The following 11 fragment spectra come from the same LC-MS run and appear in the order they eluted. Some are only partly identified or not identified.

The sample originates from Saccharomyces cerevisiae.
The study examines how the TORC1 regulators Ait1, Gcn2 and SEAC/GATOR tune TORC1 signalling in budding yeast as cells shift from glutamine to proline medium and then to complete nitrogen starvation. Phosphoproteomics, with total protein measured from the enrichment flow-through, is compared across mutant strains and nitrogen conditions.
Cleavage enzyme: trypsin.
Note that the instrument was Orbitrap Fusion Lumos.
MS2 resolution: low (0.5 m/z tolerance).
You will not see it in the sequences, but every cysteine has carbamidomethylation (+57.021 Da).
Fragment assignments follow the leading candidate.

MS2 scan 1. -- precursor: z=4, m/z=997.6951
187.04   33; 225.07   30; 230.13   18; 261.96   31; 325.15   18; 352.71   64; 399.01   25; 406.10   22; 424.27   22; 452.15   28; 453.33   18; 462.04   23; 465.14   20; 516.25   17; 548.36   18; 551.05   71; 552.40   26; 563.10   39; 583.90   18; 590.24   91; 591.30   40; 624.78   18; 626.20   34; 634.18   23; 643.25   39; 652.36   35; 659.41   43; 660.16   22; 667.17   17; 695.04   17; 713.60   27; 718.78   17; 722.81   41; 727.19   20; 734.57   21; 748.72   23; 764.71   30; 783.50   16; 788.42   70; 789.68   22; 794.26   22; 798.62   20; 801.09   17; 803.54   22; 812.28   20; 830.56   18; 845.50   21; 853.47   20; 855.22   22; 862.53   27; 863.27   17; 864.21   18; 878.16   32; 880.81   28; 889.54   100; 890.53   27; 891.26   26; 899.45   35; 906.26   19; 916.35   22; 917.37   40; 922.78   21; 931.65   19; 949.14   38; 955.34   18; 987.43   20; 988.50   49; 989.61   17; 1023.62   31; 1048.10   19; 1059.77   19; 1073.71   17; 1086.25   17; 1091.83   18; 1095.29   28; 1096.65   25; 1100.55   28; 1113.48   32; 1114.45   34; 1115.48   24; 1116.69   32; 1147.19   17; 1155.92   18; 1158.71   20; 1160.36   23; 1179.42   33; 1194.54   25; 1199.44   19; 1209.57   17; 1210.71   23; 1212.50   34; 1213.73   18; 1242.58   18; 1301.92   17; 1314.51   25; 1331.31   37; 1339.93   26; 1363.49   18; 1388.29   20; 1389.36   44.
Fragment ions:
261.96 y2 +SR
406.10 y4 +SG
590.24 y6 +PS
987.43 y9 +TES[+79.9663]
1086.25 y10 +V
1388.29 y27++
1179.42 y34+++
225.07 b2 +HS
452.15 b5 +AGV
652.36 b7 +VT
812.28 b8 +C
1113.48 b11 +ADD
1212.50 b12 +V
922.78 b20++
659.41 y7-H3PO4
788.42 y8-H3PO4
988.50 y10-H3PO4
1314.51 y13-H3PO4
794.26 b8-H2O
764.71 b16++ or y14++
1194.54 b12-H2O or b35+++
591.30 y6 13C
989.61 y10-H3PO4 13C
Potential peptides: {"HSAGVVTCADDVSGDGSGGDTKKEEDVVQVTES[+79.9663]PSSGSR with an M+1 precursor": "95%"}

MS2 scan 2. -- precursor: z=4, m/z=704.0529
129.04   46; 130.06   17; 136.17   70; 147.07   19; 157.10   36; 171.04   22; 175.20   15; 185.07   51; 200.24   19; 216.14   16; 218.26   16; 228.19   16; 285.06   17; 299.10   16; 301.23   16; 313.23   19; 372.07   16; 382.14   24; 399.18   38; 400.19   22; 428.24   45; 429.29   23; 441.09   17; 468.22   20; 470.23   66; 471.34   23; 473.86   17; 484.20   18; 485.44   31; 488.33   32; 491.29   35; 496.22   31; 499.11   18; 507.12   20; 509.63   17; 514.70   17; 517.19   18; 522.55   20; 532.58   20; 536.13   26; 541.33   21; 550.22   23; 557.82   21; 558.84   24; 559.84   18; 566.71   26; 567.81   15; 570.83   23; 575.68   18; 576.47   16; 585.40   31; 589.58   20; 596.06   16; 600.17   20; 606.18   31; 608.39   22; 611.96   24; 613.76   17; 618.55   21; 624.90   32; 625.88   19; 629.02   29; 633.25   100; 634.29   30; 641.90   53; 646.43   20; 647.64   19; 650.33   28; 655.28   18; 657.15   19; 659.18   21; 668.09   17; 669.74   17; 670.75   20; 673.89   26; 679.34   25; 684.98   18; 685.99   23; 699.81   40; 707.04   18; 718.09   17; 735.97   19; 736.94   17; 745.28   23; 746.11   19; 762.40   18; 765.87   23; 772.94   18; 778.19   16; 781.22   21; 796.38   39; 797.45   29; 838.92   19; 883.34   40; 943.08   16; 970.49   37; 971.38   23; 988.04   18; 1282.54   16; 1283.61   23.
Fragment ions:
175.20 y1 +R
399.18 y3 +SH
200.24 y3++
470.23 y4 +A
633.25 y5 +Y
796.38 y6 +Y
883.34 y7 +S
970.49 y8 +S
1282.54 y12
185.07 b2 +LA
778.19 b8
382.14 y3-NH3
157.10 a2 or y1-H2O
641.90 y12++ or b13-H2O++
136.17 Y immonium
471.34 y4 13C
634.29 y5 13C
971.38 y8 13C
Potential peptides: {"LAPTNS[+79.9663]GGS[+79.9663]GGKLDDPSGASSYYASHR with an M+1 precursor": "45%", "LAPT[+79.9663]NSGGS[+79.9663]GGKLDDPSGASSYYASHR with an M+1 precursor": "30%", "LAPT[+79.9663]NS[+79.9663]GGSGGKLDDPSGASSYYASHR with an M+1 precursor": "20%"}

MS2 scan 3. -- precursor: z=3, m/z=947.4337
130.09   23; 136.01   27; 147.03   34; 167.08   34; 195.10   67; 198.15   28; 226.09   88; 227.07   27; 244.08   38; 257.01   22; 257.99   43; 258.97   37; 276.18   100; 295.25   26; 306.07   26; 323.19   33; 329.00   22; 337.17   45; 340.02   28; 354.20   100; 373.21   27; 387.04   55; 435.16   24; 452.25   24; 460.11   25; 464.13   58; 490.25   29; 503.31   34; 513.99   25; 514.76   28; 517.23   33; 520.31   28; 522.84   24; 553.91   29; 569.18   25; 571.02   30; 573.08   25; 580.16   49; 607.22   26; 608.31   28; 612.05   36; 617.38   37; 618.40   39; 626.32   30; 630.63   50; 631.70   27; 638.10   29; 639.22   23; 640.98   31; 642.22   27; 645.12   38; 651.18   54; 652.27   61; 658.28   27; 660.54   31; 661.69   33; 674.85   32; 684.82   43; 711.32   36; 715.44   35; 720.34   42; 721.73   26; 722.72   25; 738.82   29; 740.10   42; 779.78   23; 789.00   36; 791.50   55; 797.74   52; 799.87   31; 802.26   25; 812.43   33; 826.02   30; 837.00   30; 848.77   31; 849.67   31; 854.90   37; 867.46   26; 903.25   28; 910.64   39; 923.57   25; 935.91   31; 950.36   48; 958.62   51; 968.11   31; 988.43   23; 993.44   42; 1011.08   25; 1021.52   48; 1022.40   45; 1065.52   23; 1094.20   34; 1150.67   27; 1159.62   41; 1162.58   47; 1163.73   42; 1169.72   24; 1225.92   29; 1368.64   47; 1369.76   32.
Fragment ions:
147.03 y1 +K
520.31 y4 +DEE
607.22 y5 +S
720.34 y6 +L
1021.52 y9 +SVD
1368.64 y12 +PIH
684.82 y12++
797.74 y14++ +PQ
993.44 y17++ +S[+79.9663]PQ
130.09 y1-NH3
276.18 y2 or b2
1369.76 y12 13C
Potential peptides: {"QM[+15.9949]QPQQPS[+79.9663]PQPQPIHSVDLSDEEK with an M+1 precursor": "85%"}

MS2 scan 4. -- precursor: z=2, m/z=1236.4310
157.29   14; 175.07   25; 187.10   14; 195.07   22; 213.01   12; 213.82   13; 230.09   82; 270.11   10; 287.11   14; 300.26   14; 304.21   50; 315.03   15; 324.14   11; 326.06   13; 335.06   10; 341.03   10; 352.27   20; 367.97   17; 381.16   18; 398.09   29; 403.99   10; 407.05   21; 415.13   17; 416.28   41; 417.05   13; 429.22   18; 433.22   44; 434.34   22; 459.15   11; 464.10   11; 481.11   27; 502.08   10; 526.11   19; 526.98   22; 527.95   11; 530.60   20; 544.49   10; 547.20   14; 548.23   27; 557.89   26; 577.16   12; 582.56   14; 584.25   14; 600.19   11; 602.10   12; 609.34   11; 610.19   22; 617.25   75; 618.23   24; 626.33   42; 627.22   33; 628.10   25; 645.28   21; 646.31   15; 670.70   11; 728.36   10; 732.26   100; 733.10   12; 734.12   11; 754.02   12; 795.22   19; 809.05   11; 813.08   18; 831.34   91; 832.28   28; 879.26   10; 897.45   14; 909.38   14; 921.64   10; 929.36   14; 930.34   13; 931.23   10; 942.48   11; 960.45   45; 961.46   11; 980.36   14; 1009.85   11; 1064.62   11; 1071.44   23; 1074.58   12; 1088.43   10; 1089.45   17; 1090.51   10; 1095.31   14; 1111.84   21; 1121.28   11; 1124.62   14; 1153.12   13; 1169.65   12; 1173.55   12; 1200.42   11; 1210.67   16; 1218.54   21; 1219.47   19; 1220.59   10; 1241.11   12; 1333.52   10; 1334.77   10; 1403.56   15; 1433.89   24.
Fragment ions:
175.07 y1 +R
304.21 y2 +E
433.22 y3 +E
548.23 y4 +D
929.36 y7 +VDS[+79.9663]
230.09 b2 +TQ
459.15 b4 +ND
645.28 b6 +GE
287.11 y2-NH3
617.25 y5-H3PO4
732.26 y6-H3PO4
831.34 y7-H3PO4
960.45 y8-H3PO4
1089.45 y9-H3PO4
1218.54 y10-H3PO4
1333.52 y11-H3PO4
213.01 b2-NH3
326.06 b3-H2O
618.23 y5-H3PO4 13C
733.10 y6-H3PO4 13C
832.28 y7-H3PO4 13C
961.46 y8-H3PO4 13C
1090.51 y9-H3PO4 13C
1219.47 y10-H3PO4 13C
Potential peptides: {"TQNDGEIDS[+79.9663]DEEEVDS[+79.9663]DEER with an M+1 precursor": "99%"}

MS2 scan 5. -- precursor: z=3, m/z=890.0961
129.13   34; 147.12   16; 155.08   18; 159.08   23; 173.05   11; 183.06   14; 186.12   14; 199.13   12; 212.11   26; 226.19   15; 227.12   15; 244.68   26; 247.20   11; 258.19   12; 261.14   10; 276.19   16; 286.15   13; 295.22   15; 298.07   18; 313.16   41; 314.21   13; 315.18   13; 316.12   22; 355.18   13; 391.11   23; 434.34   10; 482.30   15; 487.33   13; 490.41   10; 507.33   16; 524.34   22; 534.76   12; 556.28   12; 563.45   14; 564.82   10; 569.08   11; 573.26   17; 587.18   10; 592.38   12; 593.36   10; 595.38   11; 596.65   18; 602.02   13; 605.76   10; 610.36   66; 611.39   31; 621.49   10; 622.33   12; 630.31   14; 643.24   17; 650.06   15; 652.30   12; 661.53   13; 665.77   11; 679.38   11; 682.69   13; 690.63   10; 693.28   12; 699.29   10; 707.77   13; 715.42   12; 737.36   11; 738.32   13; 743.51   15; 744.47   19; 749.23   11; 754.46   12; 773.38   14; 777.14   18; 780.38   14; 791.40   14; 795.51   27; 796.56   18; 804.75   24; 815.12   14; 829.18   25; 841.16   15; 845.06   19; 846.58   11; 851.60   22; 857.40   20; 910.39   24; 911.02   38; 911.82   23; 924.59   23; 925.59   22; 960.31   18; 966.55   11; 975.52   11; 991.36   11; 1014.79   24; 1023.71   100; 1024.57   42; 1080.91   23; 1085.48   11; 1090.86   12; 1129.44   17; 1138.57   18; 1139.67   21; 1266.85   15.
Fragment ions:
147.12 y1 +K
610.36 y5
795.51 y7 +GK
924.59 y8 +E
1138.57 y10 +DV
1266.85 y11 +Q
829.18 y15++
910.39 y16++ +Y
159.08 b2 +SA
129.13 y1-H2O
226.19 y2-H2O
212.11 b3-H2O
313.16 b4-H3PO4
652.30 b13-H3PO4++
592.38 y5-H2O or b11++
1023.71 y9 or y18++
1085.48 b11-H3PO4 or b21-H3PO4++
857.40 parent-H3PO4+++
611.39 y5 13C
796.56 y7 13C
Potential peptides: {"SAAT[+79.9663]PNPEYGDAFQDVEGKPLRPK with an M+1 precursor": "90%", "S[+79.9663]AATPNPEYGDAFQDVEGKPLRPK with an M+1 precursor": "10%"}

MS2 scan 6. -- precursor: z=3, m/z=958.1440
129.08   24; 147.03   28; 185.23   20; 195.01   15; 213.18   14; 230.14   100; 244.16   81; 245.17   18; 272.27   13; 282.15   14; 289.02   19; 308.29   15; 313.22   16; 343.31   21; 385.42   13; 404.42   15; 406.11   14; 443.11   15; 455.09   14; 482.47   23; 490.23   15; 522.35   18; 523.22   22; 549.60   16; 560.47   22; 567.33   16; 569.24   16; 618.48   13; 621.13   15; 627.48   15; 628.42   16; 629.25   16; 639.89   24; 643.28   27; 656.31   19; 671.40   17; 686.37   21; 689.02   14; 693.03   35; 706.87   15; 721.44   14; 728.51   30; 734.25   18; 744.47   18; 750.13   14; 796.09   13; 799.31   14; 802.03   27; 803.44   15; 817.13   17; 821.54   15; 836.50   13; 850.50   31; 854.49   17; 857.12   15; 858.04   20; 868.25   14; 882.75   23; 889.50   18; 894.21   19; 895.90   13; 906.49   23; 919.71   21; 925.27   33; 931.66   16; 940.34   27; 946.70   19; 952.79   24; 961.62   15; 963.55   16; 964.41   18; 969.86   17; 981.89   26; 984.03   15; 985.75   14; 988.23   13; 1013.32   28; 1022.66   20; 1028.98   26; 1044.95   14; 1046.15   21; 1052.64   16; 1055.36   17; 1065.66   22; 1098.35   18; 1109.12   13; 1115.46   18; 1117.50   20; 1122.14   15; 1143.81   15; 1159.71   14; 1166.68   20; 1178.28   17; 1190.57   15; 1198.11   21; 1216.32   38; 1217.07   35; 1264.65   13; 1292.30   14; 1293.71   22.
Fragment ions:
147.03 y1 +K
244.16 y2 +P
569.24 y5 +PEV
850.50 y8 +GGS[+79.9663]
964.41 y9 +N
230.14 b2 +TQ
799.31 b7
129.08 y1-H2O
963.55 y10-H3PO4
1190.57 y12-H3PO4
343.31 y3 or b3
925.27 parent-H3PO4+++
Potential peptides: {"TQIVDQNLGDIDRDKVPNGGS[+79.9663]PEVPK with an M+1 precursor": "98%"}

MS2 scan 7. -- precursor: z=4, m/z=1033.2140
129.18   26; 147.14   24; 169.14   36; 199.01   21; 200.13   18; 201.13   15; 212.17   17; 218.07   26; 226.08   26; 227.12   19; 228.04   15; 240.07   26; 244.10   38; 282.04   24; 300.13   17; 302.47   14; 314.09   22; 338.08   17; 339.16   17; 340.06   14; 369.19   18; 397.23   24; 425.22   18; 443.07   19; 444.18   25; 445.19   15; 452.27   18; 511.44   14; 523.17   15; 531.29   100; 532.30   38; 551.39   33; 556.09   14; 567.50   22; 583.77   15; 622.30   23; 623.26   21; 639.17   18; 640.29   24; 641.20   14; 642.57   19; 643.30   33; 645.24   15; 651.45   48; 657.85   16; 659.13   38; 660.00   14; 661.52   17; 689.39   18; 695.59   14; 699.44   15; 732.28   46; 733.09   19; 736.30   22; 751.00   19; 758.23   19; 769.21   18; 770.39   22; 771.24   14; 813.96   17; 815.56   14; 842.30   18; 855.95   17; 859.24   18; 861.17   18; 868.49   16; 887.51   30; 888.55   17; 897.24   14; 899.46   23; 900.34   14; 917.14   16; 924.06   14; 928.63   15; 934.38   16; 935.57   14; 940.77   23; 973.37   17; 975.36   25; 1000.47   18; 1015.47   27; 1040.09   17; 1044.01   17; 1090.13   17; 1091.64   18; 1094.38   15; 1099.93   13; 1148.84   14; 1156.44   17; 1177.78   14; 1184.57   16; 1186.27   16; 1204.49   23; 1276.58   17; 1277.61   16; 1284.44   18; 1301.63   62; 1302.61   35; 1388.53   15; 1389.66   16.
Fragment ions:
147.14 y1 +K
218.07 y2 +A
531.29 y5 +PSE
645.24 y6 +N
732.28 y7 +S
975.36 y9 +NE
1204.49 y11 +ND
1301.63 y12 +P
651.45 y12++
1388.53 y13 +S
1015.47 y19++
244.10 b2 +EN
640.29 b6
868.49 b8 +EV
226.08 b2-H2O
622.30 b6-H2O
532.30 y5 13C
733.09 y7 13C
1302.61 y12 13C
Potential peptides: {"ENEPVAEVADENKMPEDTTDVEQVASPNDNESNPSEAK with an M+1 precursor": "90%"}

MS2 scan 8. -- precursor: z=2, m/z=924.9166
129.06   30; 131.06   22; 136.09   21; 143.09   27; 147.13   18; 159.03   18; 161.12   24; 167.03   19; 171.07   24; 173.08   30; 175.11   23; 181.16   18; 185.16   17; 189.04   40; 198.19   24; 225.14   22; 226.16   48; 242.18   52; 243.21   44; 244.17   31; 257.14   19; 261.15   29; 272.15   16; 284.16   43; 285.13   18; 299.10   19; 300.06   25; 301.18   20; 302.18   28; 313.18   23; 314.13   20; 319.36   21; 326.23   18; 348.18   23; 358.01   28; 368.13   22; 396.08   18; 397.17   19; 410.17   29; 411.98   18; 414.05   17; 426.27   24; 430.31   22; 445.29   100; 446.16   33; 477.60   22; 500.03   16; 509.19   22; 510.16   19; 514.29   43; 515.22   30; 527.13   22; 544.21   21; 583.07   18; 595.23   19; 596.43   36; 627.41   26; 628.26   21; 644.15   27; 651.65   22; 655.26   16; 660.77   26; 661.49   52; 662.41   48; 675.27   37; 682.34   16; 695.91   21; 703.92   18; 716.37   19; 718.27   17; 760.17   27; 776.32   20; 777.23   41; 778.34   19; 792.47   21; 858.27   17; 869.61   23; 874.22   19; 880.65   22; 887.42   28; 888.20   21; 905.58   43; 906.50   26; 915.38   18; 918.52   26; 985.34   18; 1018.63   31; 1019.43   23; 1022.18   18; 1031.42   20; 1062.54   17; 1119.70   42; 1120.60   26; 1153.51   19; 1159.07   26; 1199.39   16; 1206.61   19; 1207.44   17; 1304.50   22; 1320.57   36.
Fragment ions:
147.13 y1 +K
261.15 y2 +N
348.18 y3 +S
445.29 y4 +P
874.22 y7 +DFS[+79.9663]
1304.50 y11
189.04 b2 +TS
302.18 b3 +I
430.31 b4 +Q
544.21 b5 +N
129.06 y1-H2O
514.29 y5-H3PO4
595.23 y5-NH3
776.32 y7-H3PO4
905.58 y8-H3PO4
985.34 y8-H2O
1018.63 y9-H3PO4
1119.70 y10-H3PO4
1206.61 y11-H3PO4
1320.57 y12-H3PO4
171.07 b2-H2O
284.16 b3-H2O
527.13 b5-NH3
161.12 a2
915.38 parent-H2O++
446.16 y4 13C
906.50 y8-H3PO4 13C
1019.43 y9-H3PO4 13C
1120.60 y10-H3PO4 13C
1207.44 y11-H3PO4 13C
Potential peptides: {"TSIQNSTLEDFS[+79.9663]PSNK with an M+1 precursor": "99%"}

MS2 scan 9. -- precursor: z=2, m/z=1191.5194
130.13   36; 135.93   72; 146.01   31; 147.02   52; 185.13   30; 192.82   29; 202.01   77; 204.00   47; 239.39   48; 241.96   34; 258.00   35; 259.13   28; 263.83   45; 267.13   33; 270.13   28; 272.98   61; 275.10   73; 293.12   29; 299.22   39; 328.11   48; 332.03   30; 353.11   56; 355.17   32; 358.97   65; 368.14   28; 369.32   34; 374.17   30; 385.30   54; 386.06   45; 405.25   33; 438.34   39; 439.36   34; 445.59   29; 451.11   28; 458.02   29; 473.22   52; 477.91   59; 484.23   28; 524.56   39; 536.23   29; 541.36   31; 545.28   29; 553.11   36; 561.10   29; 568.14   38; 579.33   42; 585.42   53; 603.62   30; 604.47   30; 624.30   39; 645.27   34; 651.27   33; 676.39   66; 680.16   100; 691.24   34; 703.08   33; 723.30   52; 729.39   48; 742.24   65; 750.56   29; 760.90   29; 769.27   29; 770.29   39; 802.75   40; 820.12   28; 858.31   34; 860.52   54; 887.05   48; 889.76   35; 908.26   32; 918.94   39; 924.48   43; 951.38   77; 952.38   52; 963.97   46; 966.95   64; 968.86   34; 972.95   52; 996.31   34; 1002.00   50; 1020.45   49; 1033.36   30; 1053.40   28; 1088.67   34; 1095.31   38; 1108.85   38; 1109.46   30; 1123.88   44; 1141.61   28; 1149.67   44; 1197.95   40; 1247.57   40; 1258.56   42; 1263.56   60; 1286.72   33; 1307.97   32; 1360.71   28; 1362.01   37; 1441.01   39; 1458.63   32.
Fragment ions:
680.16 y6
951.38 y9 +PSS
1458.63 y13
202.01 b2 +NS
769.27 y14-H2O++
645.27 b6-H2O
1020.45 b9 or y10-H3PO4
1263.56 b11 or y12-H3PO4
135.93 Y immonium
952.38 y9 13C
Potential peptides: {"NSGLQYYPPDQS[+79.9663]PSSSFSSPR with an M+1 precursor": "30%"}

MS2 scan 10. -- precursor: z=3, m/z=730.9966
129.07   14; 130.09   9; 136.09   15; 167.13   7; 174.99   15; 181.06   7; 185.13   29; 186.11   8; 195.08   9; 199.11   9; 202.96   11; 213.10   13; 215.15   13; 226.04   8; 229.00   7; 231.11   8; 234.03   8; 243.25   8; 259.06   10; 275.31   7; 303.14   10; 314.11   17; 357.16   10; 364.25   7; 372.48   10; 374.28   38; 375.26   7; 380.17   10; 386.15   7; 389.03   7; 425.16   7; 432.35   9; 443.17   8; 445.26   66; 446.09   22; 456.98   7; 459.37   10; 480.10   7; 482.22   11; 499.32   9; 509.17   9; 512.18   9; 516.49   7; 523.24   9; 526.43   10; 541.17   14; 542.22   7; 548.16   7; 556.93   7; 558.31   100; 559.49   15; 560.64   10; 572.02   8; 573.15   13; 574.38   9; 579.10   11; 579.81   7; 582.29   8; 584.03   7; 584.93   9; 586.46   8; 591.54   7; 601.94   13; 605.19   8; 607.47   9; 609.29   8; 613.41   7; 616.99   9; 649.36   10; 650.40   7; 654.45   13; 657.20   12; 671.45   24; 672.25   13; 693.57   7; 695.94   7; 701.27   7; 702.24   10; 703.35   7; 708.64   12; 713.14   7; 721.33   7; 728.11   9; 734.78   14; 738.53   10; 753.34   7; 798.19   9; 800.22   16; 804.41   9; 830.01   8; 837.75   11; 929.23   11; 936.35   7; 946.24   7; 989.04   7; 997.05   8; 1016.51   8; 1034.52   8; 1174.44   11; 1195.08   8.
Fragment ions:
174.99 y1 +R
303.14 y2 +Q
374.28 y3 +A
445.26 y4 +A
558.31 y5 +L
671.45 y6 +I
213.10 b2 +IV
314.11 b3 +T
721.33 b6 +YDE
695.94 b11++
357.16 y3-NH3
541.17 y5-NH3
195.08 b2-H2O
1034.52 b9-H3PO4
582.29 b10-H3PO4++
185.13 a2
800.22 y7 or y13++
136.09 Y immonium
375.26 y3 13C
446.09 y4 13C
542.22 y5-NH3 13C
559.49 y5 13C
Potential peptides: {"IVTYDES[+79.9663]EDEEEILAAQR with an M+1 precursor": "80%", "IVT[+79.9663]YDESEDEEEILAAQR with an M+1 precursor": "15%"}

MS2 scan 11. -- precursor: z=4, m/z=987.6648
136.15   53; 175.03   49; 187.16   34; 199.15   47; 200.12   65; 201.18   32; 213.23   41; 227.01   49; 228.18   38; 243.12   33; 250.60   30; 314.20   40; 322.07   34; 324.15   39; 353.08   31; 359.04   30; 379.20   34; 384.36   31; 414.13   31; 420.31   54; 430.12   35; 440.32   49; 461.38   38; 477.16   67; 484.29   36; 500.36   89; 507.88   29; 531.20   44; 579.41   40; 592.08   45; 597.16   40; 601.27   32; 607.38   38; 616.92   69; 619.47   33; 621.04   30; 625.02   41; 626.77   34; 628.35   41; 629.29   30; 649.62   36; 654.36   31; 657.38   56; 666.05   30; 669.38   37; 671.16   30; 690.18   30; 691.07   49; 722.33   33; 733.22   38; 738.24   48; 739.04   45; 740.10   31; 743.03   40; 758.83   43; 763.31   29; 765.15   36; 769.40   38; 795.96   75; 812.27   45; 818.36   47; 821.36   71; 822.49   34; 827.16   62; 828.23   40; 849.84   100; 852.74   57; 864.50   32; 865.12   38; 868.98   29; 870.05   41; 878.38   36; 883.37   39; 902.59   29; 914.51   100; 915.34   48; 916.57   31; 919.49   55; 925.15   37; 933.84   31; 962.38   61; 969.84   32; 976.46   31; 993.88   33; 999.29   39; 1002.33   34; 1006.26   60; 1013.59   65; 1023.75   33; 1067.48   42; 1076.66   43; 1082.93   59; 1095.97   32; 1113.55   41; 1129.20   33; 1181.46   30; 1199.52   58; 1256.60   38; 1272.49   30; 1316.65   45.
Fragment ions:
175.03 y1 +R
477.16 y4 +NTS
690.18 y6 +NV
827.16 y7 +H
914.51 y8 +S
1013.59 y9 +V
933.84 y17++
962.38 y18++ +G
227.01 b2 +LL
324.15 b3 +P
199.15 a2
136.15 Y immonium
828.23 y7 13C
915.34 y8 13C
Potential peptides: {"LLPDT[+79.9663]T[+79.9663]LNYGSDEESDNGEFN[+0.9840]GYGNAVSHNVNTSR": "35%", "LLPDT[+79.9663]T[+79.9663]LNYGSDEESDNGEFNGYGN[+0.9840]AVSHNVNTSR": "30%"}